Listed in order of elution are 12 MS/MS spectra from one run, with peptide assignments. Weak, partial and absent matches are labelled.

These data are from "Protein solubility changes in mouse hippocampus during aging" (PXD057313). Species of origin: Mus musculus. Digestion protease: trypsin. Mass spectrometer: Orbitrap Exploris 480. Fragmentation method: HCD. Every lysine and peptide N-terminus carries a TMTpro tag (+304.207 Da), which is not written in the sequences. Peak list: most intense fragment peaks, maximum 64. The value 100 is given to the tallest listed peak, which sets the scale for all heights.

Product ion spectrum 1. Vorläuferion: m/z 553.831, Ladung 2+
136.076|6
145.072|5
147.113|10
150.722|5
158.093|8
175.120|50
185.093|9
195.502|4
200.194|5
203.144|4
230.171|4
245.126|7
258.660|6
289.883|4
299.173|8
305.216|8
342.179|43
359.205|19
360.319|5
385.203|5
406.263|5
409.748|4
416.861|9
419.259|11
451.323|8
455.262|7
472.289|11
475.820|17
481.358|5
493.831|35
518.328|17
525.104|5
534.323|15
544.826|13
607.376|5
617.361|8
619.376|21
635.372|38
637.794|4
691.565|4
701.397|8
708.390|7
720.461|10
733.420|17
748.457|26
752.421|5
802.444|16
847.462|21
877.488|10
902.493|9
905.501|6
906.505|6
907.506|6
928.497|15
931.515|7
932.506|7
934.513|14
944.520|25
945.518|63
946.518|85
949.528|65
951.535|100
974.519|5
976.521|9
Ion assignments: y(1) +R (175.12), y(3) +PS (359.21), y(4) +L (472.29), y(6) +QT (701.40), b(1) +T (406.26), b(2) +Q (534.32), b(3) +T (635.37), b(4) +L (748.46), y(1)-17 (158.09), y(2)-17 (245.13), y(3)-17 (342.18), y(4)-17 (455.26), b(3)-18 (617.36), a(3) (607.38), a(4) (720.46), parent-18^2+ (544.83), tag ion (305.22)
Interpretation: TQTLPSR (95%)

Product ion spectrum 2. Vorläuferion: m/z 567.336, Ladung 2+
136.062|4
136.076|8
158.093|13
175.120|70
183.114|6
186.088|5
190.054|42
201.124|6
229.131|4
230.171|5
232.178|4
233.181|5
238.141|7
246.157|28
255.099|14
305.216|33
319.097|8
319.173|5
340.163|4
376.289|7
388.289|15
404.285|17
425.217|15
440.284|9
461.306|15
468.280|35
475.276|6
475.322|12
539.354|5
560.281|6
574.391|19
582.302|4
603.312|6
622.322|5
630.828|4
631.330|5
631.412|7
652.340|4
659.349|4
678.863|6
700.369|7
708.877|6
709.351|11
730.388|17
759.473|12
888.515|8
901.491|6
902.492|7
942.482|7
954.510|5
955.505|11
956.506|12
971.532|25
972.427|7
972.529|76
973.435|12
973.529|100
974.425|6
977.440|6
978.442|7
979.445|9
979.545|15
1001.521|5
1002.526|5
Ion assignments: y(1) +R (175.12), y(2) +A (246.16), y(5) +GQE (560.28), y(6) +V (659.35), y(7) +A (730.39), b(1) +V (404.29), b(2) +A (475.32), b(3) +V (574.39), b(4) +G (631.41), b(5) +Q (759.47), b(6) +E (888.52), y(1)-17 (158.09), y(2)-17 (229.13), a(1) (376.29), tag ion (305.22)
Interpretation: VAVGQEAR (99%)

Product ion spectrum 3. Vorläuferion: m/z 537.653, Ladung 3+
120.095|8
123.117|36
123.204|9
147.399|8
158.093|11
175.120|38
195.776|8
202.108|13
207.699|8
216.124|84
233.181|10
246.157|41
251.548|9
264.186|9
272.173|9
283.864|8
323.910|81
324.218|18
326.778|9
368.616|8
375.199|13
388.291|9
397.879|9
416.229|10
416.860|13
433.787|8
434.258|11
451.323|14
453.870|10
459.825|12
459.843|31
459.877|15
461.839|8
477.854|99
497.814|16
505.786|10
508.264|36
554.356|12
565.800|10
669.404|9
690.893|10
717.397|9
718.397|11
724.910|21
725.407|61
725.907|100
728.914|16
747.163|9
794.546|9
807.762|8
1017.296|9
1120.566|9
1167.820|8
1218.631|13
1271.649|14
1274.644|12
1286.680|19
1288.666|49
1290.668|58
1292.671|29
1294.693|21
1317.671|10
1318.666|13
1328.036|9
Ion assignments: y(1) +R (175.12), y(2) +A (246.16), y(3) +E (375.20), b(1) +E (434.26), b(2)^2+ +K (433.79), b(3)^2+ +Q (497.81), b(4)^2+ +L (554.36), y(1)-17 (158.09)
Interpretation: EKQLEEAR (90%)

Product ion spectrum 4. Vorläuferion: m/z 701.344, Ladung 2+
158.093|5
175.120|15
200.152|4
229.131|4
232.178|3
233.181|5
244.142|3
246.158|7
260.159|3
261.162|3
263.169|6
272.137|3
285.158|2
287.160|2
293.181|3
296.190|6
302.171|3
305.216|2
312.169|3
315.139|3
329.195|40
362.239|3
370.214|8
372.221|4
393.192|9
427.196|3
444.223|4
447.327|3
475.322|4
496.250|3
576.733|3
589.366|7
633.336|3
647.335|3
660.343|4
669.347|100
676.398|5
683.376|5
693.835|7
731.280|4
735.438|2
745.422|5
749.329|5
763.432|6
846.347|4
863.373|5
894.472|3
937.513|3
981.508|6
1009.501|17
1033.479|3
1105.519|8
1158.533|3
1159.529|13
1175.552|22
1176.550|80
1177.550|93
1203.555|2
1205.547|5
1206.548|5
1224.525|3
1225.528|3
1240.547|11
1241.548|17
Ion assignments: y(1) +R (175.12), y(2) +A (246.16), y(3) +M(+15.99) (393.19), b(1) +G (362.24), b(2) +L (475.32), b(3) +N (589.37), b(4) +S (676.40), b(5) +S (763.43), b(6) +M (894.47), b(7) +D (1009.50), y(1)-17 (158.09), y(2)-17 (229.13), y(3)-64 (329.20), y(4)-64 (444.22), y(7)-64 (749.33), y(8)-64 (863.37), b(5)-18 (745.42), a(2) (447.33), a(5) (735.44), a(7) (981.51), parent-64^2+ (669.35), tag ion (305.22)
Interpretation: GLNSSMDM(+15.99)AR (90%)

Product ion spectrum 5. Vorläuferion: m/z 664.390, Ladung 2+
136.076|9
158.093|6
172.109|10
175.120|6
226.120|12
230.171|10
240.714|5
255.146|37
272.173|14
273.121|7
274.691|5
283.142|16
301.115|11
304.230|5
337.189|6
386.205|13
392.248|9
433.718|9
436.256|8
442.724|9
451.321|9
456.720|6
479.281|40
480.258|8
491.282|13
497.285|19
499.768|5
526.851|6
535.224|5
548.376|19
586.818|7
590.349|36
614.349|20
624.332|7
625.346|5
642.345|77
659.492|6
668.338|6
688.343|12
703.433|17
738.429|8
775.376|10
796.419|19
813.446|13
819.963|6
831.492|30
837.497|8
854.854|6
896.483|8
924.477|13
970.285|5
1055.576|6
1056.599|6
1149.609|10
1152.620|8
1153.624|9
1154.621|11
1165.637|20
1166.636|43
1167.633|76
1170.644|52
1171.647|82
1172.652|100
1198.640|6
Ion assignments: y(1) +R (175.12), y(2) +P (272.17), y(4) +PQ (497.29), y(5) +Q (625.35), y(6) +L (738.43), y(7) +V (837.50), b(2) +GE (491.28), b(3) +V (590.35), b(4) +L (703.43), b(5) +Q (831.49), b(7) +PQ (1056.60), y(1)-17 (158.09), y(2)-17 (255.15), y(4)-17 (480.26)
Interpretation: GEVLQPQPR (99%)

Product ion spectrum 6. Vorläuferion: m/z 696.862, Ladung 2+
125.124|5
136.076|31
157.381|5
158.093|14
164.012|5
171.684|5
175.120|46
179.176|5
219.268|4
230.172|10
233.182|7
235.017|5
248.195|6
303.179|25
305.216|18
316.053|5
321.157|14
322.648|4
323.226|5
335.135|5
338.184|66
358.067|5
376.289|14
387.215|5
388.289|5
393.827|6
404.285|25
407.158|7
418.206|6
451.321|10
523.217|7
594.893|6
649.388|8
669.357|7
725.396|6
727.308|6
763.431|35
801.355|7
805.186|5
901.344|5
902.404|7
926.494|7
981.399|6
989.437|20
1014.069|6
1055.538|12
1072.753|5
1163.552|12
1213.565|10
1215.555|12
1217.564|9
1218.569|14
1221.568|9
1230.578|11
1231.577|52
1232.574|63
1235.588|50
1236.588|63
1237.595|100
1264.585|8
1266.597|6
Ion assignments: y(1) +R (175.12), y(2) +Y (338.18), y(6) (801.36), y(7) +T (902.40), y(8) +S (989.44), b(1) +V (404.29), b(4) +STG (649.39), b(5) +N (763.43), b(6) +Y (926.49), b(7) +E (1055.54), y(1)-17 (158.09), y(2)-17 (321.16), y(5)-17 (727.31), a(1) (376.29), GNY internal (335.14), NYE internal (407.16), immonium Y (136.08), tag ion (305.22)
Interpretation: VSTGNYEYR (99%)

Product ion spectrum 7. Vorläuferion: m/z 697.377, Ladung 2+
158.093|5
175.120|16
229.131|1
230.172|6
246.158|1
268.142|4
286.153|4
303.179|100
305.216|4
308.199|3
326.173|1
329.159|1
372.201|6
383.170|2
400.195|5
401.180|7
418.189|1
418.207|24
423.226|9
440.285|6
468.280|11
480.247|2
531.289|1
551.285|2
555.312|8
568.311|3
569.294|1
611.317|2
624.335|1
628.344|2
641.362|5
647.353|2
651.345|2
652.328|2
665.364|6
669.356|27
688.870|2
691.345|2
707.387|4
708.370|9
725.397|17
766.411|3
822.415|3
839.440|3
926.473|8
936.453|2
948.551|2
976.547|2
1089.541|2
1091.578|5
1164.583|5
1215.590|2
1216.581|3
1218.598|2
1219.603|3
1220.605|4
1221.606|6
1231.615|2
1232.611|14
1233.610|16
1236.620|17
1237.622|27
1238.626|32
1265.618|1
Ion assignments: y(1) +R (175.12), y(3) +RH (468.28), y(4) +S (555.31), y(6) +NP (766.41), b(3) +EHG (628.34), b(5) +NP (839.44), b(6) +S (926.47), y(1)-17 (158.09), b(5)-17 (822.42), parent-17^2+ (688.87), tag ion (305.22)
Interpretation: EHGNPSRHR (80%); or EHGPNSRHR (5%)

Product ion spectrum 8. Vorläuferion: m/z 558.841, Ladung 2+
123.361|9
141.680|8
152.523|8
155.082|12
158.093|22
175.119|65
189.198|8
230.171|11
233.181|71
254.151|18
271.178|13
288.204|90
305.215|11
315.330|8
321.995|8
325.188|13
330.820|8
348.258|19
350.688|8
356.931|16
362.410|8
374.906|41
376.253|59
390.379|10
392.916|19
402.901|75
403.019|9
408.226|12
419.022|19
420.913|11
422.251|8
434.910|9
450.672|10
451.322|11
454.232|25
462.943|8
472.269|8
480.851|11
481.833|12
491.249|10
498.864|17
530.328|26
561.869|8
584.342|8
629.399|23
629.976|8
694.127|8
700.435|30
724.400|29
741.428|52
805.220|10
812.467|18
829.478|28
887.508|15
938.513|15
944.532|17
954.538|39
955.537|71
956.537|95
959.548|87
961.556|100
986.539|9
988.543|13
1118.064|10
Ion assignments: y(1) +R (175.12), y(2) +L (288.20), y(7) (741.43), b(1) +A (376.25), b(3) +PG (530.33), b(4) +V (629.40), b(5) +A (700.44), b(6) +E (829.48), y(1)-17 (158.09), y(2)-17 (271.18), y(7)-17 (724.40), a(1) (348.26), PGV internal (254.15), PGVA internal (325.19), PGVAE internal (454.23), tag ion (305.22)
Interpretation: APGVAELR (98%)

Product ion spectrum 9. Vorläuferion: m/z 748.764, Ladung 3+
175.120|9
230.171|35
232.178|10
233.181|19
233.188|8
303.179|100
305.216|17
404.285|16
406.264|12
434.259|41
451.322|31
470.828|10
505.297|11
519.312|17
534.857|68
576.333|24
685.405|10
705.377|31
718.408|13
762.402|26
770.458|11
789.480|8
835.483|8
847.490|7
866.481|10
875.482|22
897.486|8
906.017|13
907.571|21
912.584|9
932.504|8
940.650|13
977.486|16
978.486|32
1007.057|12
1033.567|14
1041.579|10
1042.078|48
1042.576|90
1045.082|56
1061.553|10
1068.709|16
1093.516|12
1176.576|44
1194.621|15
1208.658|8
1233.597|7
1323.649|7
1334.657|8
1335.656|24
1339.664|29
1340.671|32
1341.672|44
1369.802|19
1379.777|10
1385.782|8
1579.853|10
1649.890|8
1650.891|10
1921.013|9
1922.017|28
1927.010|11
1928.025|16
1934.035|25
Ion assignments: y(1) +K (451.32), y(3) +GK (940.65), y(3)^2+ (470.83), y(5) +GA (1068.71), y(5)^2+ (534.86), y(8) +GED (1369.80), y(8)^2+ (685.41), y(10)^2+ +GL (770.46), y(13)^2+ +AAE (906.02), b(1) +E (434.26), b(2) +A (505.30), b(3) +A (576.33), b(4) +E (705.38), b(5) +G (762.40), b(6) +L (875.48), b(7) +G (932.50), b(8) +E (1061.55), b(9) +D (1176.58), b(10) +G (1233.60), b(13)^2+ +AGK (897.49), a(1) (406.26), a(6) (847.49), tag ion (305.22)
Interpretation: EAAEGLGEDGAGKK (99%)

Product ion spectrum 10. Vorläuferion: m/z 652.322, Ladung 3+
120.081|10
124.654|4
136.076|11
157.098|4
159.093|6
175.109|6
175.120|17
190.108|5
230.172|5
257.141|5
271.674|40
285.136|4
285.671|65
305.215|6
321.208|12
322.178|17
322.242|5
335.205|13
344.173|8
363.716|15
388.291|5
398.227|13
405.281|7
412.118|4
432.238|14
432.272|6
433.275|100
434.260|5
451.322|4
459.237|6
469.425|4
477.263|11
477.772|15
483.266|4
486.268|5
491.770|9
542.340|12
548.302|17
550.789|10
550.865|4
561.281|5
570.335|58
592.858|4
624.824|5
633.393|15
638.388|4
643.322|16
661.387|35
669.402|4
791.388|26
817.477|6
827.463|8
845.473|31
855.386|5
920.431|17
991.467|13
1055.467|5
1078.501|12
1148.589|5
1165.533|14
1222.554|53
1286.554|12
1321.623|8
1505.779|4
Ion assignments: y(1) +R (175.12), y(3) +AW (432.24), y(4) +E (561.28), y(6) +FM(+15.99) (855.39), y(8) +AE (1055.47), y(11) +GSS (1286.55), b(1) +Q (433.28), b(2) +H (570.34), b(2)^2+ (285.67), b(3) +V (669.40), b(3)^2+ (335.21), b(4)^2+ +G (363.72), b(7)^2+ +SSA (486.27), b(8)^2+ +E (550.79), y(2)-17 (344.17), y(6)-64 (791.39), y(7)-64 (920.43), y(8)-64 (991.47), y(9)-64 (1078.50), y(10)-64 (1165.53), y(11)-64 (1222.55), y(12)-64 (1321.62), b(5)-18^2+ (398.23), b(7)-18^2+ (477.26), a(1) (405.28), a(2) (542.34), VG internal (157.10), immonium F (120.08), immonium W (159.09), tag ion (305.22)
Interpretation: QHVGSSAEFM(+15.99)EAWR (99%)

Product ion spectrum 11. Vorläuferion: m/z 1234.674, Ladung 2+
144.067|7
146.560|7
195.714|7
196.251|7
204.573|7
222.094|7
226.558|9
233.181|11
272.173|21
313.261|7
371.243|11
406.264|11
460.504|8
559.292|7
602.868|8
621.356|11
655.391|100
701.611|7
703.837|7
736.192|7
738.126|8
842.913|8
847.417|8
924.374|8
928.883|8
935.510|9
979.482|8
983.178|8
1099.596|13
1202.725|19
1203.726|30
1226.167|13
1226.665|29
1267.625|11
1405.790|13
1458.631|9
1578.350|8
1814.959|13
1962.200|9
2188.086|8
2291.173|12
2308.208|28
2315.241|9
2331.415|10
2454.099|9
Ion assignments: y(2) +PR (272.17), y(3) +V (371.24), y(6) +GNL (655.39), y(8) +KD (1202.73), b(1) +T (406.26), b(3) +SQ (621.36), b(6) +NTV (935.51), parent-17^2+ (1226.17), parent-17^2+ isotope (1226.67)
Interpretation: TSQNTVESDKDGNLVPR (90%)

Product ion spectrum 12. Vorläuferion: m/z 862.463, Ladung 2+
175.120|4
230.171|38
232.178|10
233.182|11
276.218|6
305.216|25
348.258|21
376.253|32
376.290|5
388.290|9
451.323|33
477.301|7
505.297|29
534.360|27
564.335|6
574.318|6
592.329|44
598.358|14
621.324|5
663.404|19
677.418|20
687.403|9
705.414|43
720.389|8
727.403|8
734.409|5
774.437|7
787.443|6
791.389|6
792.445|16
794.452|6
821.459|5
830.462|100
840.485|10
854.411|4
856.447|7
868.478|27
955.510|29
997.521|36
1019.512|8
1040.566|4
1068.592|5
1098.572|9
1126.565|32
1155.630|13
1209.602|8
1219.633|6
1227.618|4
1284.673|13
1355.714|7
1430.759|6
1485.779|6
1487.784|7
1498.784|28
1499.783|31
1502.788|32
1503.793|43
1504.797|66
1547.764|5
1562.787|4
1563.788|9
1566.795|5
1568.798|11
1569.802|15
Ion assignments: y(1) +K (451.32), y(2) +M(+15.99) (598.36), y(3) +E (727.40), y(4) +E (856.45), y(5) +Y (1019.51), y(7) +SI (1219.63), b(1) +A (376.25), b(2) +E (505.30), b(3) +S (592.33), b(4) +I (705.41), b(5) +Y (868.48), b(6) +E (997.52), b(7) +E (1126.57), y(2)-64 (534.36), y(3)-64 (663.40), y(4)-64 (792.45), y(5)-64 (955.51), y(6)-64 (1068.59), y(7)-64 (1155.63), y(8)-64 (1284.67), b(3)-18 (574.32), b(4)-18 (687.40), b(8)-64 (1209.60), a(1) (348.26), a(2) (477.30), a(3) (564.34), a(4) (677.42), a(5) (840.49), a(7) (1098.57), parent-64^2+ (830.46), tag ion (305.22)
Interpretation: AESIYEEM(+15.99)K (99%)